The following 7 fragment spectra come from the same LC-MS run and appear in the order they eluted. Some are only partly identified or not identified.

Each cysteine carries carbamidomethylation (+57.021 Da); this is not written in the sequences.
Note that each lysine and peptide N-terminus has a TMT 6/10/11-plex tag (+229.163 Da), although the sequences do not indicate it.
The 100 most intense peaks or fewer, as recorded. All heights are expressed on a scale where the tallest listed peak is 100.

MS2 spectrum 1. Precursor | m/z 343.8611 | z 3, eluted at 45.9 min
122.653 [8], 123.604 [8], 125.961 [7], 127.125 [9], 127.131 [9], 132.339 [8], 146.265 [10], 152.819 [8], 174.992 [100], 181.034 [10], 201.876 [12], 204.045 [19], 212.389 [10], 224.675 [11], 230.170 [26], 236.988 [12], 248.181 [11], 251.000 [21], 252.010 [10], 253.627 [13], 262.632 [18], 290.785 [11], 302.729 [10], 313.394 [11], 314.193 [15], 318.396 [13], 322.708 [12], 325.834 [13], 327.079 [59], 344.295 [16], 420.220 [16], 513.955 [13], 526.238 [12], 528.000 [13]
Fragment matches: no ion series assigned
Ranked matches: not identified
Measured neutral mass: 1028.561 Da

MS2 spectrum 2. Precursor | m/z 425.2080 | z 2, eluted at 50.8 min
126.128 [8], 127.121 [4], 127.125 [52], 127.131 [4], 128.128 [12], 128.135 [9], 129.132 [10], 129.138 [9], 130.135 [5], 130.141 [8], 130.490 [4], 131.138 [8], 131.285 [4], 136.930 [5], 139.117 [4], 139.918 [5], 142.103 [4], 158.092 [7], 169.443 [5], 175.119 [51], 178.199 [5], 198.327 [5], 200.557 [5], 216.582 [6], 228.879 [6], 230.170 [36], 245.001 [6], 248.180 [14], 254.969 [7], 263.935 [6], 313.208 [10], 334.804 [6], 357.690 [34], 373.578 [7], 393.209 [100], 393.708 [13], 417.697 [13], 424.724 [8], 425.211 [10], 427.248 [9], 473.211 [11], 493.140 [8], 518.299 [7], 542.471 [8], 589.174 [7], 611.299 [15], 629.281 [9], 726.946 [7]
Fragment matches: no ion series assigned
Ranked matches: no confident match
Measured neutral mass: 848.401 Da

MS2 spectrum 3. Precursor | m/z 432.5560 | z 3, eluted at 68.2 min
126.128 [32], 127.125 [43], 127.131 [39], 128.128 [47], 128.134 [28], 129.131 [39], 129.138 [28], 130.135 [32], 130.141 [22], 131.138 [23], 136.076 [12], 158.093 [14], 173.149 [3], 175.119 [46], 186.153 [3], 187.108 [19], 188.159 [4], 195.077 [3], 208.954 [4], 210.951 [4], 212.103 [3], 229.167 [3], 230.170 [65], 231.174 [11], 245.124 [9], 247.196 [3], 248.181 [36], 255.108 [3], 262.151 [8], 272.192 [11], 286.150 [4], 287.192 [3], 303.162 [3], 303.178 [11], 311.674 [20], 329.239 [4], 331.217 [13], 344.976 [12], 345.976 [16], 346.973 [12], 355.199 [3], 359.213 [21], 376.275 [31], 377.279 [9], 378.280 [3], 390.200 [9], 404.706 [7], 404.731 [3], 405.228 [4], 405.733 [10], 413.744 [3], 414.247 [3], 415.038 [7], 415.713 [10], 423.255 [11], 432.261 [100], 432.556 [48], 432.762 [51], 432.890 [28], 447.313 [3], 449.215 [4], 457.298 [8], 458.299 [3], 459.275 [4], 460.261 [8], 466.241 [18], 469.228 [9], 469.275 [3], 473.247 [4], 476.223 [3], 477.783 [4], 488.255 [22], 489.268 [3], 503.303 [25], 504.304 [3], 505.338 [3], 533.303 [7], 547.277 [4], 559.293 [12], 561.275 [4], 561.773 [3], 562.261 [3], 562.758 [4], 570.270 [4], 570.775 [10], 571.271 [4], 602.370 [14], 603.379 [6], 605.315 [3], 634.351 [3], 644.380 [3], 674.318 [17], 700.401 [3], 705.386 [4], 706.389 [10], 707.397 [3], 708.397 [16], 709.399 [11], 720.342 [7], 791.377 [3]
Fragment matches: y1+ +R = 175.12, y2+ +Q = 303.18, y3+ +Y = 466.24, y4++ +R = 311.67, y6++ +AD = 404.71, y7++ +E = 469.23, b1+ +E = 359.21, b2+ +E = 488.26, b3+ +A = 559.29, b4+ +D = 674.32, b5++ +R = 415.71, b7++ +YQ = 561.28, y1-NH3+ = 158.09, y2-NH3+ = 286.15, y3-NH3+ = 449.22, y4-NH3+ = 605.32, y4-NH3++ = 303.16, y5-NH3+ = 720.34, y6-NH3+ = 791.38, a1+ = 331.22, a2+ = 460.26, precursor+++ = 432.56, Y immonium = 136.08, whole tag = 230.17, reporter ion = 126.13, reporter ion = 127.13, reporter ion = 127.13, reporter ion = 128.13, reporter ion = 128.13, reporter ion = 129.13, reporter ion = 129.14, reporter ion = 130.14, reporter ion = 130.14, reporter ion = 131.14, whole tag 13C = 231.17, precursor+++ 13C = 432.89, b7++ 13C = 561.77
Ranked matches:
  EEADRYQR [98%]
Backbone bonds with an ion: 7 of 7
Measured neutral mass: 1294.646 Da
Order not fixed by the main ion series: none

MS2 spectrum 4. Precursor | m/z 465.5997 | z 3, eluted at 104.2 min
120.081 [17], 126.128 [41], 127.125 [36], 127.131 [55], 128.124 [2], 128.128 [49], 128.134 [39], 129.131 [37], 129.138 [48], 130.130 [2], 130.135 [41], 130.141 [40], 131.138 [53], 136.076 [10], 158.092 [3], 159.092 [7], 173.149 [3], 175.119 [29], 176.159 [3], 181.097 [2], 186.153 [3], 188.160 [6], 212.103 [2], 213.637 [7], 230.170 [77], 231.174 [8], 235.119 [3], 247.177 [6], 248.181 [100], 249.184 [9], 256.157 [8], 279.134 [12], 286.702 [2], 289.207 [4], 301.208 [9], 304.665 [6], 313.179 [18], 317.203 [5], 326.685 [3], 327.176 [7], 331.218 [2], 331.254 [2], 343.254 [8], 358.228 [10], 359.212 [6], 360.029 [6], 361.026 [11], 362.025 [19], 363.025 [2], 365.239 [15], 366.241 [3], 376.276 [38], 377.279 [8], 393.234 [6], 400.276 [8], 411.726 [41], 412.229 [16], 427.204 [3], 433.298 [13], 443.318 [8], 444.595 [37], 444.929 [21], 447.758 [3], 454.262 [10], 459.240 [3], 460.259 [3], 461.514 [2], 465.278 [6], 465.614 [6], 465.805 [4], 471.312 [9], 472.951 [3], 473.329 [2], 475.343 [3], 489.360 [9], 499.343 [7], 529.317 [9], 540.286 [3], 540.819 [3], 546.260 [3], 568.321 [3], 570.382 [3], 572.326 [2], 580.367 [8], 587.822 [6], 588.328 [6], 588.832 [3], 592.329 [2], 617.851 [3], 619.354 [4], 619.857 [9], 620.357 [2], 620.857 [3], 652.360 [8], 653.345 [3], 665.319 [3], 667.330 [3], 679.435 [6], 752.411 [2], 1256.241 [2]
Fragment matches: no ion series assigned
Ranked matches: no peptide assigned
Measured neutral mass: 1393.777 Da

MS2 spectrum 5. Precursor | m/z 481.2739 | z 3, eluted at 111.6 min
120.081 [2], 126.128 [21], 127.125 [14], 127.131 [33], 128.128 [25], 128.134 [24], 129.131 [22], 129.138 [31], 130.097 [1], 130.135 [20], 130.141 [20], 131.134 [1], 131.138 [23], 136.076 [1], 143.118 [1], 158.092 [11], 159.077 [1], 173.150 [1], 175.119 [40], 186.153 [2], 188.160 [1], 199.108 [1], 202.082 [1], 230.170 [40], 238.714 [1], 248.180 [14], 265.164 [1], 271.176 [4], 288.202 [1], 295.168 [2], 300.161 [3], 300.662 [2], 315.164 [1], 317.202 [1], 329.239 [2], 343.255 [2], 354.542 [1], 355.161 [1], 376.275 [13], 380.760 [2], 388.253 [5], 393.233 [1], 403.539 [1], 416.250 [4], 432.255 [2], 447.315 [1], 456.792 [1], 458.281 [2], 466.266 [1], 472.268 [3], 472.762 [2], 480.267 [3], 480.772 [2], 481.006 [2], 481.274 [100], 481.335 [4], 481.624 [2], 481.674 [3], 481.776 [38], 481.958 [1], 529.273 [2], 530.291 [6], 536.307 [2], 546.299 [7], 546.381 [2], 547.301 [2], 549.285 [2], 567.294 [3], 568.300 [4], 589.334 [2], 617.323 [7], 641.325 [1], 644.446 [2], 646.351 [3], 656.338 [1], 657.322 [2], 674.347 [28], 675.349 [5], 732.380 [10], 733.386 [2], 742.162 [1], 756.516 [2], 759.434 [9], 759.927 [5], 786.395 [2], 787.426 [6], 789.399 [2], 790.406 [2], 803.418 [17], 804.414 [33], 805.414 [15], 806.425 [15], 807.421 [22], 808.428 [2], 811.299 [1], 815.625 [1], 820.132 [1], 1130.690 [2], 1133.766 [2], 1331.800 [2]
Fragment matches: no ion series assigned
Ranked matches: no confident match
Measured neutral mass: 1440.800 Da

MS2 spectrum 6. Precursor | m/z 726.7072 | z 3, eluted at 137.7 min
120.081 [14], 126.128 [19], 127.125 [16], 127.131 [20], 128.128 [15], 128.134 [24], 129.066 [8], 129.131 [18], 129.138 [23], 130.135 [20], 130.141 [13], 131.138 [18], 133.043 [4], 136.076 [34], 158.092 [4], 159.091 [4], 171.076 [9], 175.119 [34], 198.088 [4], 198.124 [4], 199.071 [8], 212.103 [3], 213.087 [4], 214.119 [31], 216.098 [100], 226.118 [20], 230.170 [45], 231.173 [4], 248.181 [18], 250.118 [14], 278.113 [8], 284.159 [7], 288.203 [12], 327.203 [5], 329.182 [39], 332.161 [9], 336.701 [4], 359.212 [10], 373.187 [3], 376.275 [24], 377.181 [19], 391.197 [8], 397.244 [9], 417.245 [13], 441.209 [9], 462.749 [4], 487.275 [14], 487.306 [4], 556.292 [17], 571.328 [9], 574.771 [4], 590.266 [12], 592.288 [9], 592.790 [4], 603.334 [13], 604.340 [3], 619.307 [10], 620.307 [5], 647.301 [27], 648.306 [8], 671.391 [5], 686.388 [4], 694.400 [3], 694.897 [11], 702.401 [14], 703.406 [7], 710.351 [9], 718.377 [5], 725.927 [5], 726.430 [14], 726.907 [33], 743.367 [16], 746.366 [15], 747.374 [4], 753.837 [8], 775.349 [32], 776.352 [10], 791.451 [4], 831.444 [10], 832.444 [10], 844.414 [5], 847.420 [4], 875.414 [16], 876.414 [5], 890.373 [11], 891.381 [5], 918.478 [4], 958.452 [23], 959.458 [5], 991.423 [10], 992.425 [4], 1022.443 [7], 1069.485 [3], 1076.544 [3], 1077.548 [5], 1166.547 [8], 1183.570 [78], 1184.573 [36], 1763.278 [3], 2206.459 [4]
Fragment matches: no ion series assigned
Ranked matches: not identified
Measured neutral mass: 2177.100 Da

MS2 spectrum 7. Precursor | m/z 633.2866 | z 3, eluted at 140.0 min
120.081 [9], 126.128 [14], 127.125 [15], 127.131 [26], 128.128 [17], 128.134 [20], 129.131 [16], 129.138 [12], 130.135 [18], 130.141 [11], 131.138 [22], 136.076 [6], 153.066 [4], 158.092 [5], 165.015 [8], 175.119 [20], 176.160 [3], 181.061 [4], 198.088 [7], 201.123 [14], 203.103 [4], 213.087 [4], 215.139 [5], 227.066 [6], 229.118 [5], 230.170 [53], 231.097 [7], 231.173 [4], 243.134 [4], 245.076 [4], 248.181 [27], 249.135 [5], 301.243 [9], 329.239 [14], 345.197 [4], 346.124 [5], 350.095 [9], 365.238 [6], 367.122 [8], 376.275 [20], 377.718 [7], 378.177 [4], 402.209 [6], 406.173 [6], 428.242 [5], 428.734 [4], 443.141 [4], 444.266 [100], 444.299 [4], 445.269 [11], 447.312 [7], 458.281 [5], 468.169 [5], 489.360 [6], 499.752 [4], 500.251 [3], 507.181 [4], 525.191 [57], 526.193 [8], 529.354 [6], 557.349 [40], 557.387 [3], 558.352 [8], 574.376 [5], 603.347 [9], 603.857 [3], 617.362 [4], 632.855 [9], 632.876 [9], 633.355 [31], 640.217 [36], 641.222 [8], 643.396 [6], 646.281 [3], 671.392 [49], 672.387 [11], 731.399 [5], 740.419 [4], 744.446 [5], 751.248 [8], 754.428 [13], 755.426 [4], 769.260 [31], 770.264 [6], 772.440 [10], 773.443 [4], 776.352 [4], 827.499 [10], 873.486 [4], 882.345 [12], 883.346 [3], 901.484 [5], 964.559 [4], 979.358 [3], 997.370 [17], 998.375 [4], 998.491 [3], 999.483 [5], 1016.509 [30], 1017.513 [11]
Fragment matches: no ion series assigned
Ranked matches: unassigned
Measured neutral mass: 1896.838 Da

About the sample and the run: This sample is of Homo sapiens origin. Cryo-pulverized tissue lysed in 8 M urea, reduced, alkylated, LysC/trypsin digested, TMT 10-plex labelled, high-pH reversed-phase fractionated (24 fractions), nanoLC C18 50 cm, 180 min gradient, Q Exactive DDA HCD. The peptides come from proteins digested with trypsin. MS2 spectra: HCD, acquired on Q Exactive.